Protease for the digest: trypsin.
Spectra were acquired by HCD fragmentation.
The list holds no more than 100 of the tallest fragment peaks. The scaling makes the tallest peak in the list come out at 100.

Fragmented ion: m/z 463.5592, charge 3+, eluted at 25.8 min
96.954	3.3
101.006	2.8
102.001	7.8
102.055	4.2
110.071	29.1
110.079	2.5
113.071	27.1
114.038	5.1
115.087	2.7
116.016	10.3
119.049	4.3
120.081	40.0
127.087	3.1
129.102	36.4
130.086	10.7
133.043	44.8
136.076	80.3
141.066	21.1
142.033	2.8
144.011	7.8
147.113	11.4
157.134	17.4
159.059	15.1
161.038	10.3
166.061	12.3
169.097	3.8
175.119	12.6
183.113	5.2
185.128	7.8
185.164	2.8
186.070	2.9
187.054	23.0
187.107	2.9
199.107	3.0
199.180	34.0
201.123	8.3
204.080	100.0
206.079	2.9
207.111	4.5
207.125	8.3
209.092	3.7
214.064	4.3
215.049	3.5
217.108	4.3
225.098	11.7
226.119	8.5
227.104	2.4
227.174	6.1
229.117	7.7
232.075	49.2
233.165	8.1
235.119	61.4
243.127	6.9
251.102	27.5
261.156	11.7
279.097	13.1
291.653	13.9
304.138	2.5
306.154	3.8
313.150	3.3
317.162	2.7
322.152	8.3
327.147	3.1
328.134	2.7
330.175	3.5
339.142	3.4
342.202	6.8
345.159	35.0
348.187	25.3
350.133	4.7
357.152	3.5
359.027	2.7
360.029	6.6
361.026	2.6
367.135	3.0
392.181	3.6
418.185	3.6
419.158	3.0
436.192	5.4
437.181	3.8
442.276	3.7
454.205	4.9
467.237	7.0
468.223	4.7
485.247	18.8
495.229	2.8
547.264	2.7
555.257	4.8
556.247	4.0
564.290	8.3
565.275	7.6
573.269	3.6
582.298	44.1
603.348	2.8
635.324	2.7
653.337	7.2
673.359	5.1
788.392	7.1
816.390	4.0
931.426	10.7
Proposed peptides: {"C(cam)ALIDYAPHSNK": "99%"}
Elemental formula: C60H93N17O19S; Backbone bonds with an ion: 10 of 11; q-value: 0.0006
Annotated peaks: 110.071 (imm(H)), 129.102 (y1-H2O), 130.086 (y1-NH3), 133.043 (a1), 136.076 (imm(Y)), 147.113 (y1), 157.134 (internal AL-CO), 169.097 (internal AP), 185.128 (internal AL), 199.180 (internal LI-CO), 201.123 (internal ID-CO), 204.080 (a2), 207.125 (internal PH-CO), 214.064 (b2-H2O), 225.098 (internal HS), 227.174 (internal LI), 229.117 (internal ID), 232.075 (b2), 235.119 (internal PH), 243.127 (y4++), 251.102 (internal DY-CO), 261.156 (y2), 279.097 (internal DY), 291.653 (y5++), 304.138 (internal PHS-H2O), 306.154 (internal APH), 317.162 (a3), 322.152 (internal PHS), 327.147 (b3-H2O), 330.175 (y3-H2O), 339.142 (internal HSN), 342.202 (internal LID), 345.159 (b3), 348.187 (y3), 350.133 (internal DYA), 392.181 (internal IDY), 436.192 (internal PHSN), 467.237 (y4-H2O), 468.223 (y4-NH3), 485.247 (y4), 555.257 (b5-H2O), 564.290 (y5-H2O), 565.275 (y5-NH3), 573.269 (b5), 582.298 (y5), 635.324 (y6-H2O), 653.337 (y6), 931.426 (y8)